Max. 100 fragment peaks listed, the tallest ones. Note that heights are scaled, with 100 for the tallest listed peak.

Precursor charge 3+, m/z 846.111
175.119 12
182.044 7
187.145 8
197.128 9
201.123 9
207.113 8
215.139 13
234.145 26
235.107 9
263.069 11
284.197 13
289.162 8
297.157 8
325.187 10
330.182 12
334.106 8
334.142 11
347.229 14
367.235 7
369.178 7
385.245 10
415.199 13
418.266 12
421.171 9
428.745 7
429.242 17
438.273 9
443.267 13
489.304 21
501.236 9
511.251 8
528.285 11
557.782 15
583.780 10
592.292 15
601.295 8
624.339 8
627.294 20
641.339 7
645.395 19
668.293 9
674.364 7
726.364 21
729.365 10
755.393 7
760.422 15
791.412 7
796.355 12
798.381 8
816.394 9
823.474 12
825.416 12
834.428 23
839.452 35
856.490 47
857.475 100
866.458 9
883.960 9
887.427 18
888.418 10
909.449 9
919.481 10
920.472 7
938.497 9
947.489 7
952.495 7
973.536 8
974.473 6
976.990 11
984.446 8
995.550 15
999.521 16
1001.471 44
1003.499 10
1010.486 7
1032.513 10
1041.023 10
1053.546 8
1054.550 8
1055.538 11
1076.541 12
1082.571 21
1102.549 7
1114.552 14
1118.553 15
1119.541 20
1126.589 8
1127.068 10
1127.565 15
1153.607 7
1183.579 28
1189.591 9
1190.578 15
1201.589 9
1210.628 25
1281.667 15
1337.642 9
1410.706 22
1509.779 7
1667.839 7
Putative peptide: GILTAQDAVSAVEAGASGVIVSNHGGR [99%]
Monoisotopic mass: 2535.3041 Da
Matched intensity: 30%
Backbone bonds with an ion: 18 of 26
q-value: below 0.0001
Source protein: Glycolate Oxidase (2-Hydroxyacid Oxidase) (GOX, D8LSB4)
Residues: 243-269
Protein's organism: Ectocarpus siliculosus
Measured neutral mass: 2535.311 Da
Interpreted peaks: 175.119 [y1] | 284.197 [b3] | 289.162 [y3] | 367.235 [b4-H2O] | 385.245 [b4] | 438.273 [b5-H2O] | 627.294 [y6] | 641.339 [y14++] | 726.364 [y7] | 755.393 [y16++] | 825.416 [y18-H2O++] | 834.428 [y18++] | 839.452 [y8] | 883.960 [y19++] | 919.481 [y20++] | 938.497 [b10-H2O] | 976.990 [y21++] | 1032.513 [y22-NH3++] | 1041.023 [y22++] | 1076.541 [y23++] | 1082.571 [y11] | 1118.553 [y24-NH3++] | 1127.068 [y24++] | 1127.565 [y24++ isotope] | 1153.607 [y12] | 1210.628 [y13] | 1281.667 [y14] | 1410.706 [y15] | 1509.779 [y16] | 1667.839 [y18]

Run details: The sample was obtained from Ectocarpus siliculosus. Digestion was done with trypsin. The peptide ions were fragmented by HCD; the mass spectrometer was Q Exactive HF-X.